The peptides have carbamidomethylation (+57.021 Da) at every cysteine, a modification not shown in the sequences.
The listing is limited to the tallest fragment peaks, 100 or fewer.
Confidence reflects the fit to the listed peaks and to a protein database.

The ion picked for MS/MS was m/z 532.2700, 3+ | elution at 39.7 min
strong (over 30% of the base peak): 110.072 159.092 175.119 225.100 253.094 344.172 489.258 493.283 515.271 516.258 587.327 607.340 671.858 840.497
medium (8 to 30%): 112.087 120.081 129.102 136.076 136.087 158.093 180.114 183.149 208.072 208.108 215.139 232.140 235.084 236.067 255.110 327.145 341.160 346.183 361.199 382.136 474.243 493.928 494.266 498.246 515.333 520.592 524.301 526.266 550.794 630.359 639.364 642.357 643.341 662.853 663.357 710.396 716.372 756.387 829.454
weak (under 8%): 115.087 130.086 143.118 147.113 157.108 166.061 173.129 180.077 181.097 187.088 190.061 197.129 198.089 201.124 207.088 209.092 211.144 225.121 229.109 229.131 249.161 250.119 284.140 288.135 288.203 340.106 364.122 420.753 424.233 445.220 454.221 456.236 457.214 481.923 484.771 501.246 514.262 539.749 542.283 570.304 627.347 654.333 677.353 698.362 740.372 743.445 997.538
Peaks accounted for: 110.072 [immonium H], 112.087 [immonium R-NH3], 157.108 [y1-H2O], 158.093 [y1-NH3], 175.119 [y1], 225.100 [a2], 229.109 [y4-NH3++], 232.140 [y2], 235.084 [b2-H2O], 253.094 [b2], 346.183 [y3], 364.122 [b3-H2O], 382.136 [b3], 457.214 [y4-NH3], 474.243 [y4], 484.771 [y8-NH3++], 493.283 [y8++], 493.928 [y12+++], 494.266 [y12+++ iso1], 514.262 [internal EIDR], 526.266 [p-H2O+++], 542.283 [y9-NH3++], 550.794 [y9++], 570.304 [y5-NH3], 587.327 [y5], 607.340 [y10++], 662.853 [y11-H2O++], 663.357 [y11-H2O++ iso1], 671.858 [y11++], 698.362 [y6-H2O], 716.372 [y6], 829.454 [y7]
Assignment: DHEIDRLELQNGR
Est. probability: 99%
Modified residues: none
Chemical formula: C65H107N23O24
Precursor mass error: +1.4 ppm
From protein: Tumor necrosis factor receptor superfamily member 1A (TNFRSF1A, P19438)
Location: 382-394
Neutral mass: 1593.788 Da
Residues the ladder does not order: none

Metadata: The sample was taken from Homo sapiens. Fragmentation: HCD.